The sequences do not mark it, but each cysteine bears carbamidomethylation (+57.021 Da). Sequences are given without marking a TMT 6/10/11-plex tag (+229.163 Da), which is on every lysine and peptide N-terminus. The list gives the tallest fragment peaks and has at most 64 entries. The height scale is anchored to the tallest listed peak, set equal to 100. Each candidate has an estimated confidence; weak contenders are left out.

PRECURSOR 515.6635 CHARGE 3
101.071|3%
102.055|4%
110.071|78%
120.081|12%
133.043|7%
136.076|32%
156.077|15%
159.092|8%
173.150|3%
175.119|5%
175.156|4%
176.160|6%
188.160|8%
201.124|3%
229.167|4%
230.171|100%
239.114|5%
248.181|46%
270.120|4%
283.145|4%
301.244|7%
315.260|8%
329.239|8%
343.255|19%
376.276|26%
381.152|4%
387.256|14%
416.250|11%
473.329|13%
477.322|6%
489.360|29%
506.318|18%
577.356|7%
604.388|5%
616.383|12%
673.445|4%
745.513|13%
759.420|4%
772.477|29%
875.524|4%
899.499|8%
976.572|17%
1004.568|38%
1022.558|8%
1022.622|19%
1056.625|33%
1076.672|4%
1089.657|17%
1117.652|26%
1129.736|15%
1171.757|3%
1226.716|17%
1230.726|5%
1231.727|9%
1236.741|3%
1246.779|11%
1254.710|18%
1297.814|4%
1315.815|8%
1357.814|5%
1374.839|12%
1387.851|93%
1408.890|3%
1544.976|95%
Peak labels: y1 +K 376.276, y2 +L 489.360, y3 +D 604.388, y5 +PA 772.477, y6 +K 1129.736, b1 +W 416.250, b2++ +K 387.256, b5 +PAD 1056.625, a2 745.513, parent 1544.976, immonium W 159.092, tag ion 230.171
Best candidate: WKPADLK (prob. 98%)
Formula: C65[13C]12H124N13[15N]3O16 | Backbone bonds with an ion: 5 of 6 | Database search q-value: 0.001 | From protein: 3-hydroxyisobutyryl-CoA hydrolase, mitochondrial (HIBCH, Q6NVY1) | Residues: 359-365 | Taxon: Homo sapiens | Stretches of unproven order: P3-A4

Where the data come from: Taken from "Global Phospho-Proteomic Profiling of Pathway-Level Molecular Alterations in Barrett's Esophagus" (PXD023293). Origin (species): Homo sapiens. The sample: material: esophageal biopsy; multiplexed: Barrett's esophagus, paired adjacent normal and non-Barrett's control biopsies. Digestion protease: trypsin. Run on Q Exactive HF-X. Multiply charged fragments may be listed at their singly charged m/z, since the data were charge-deconvoluted.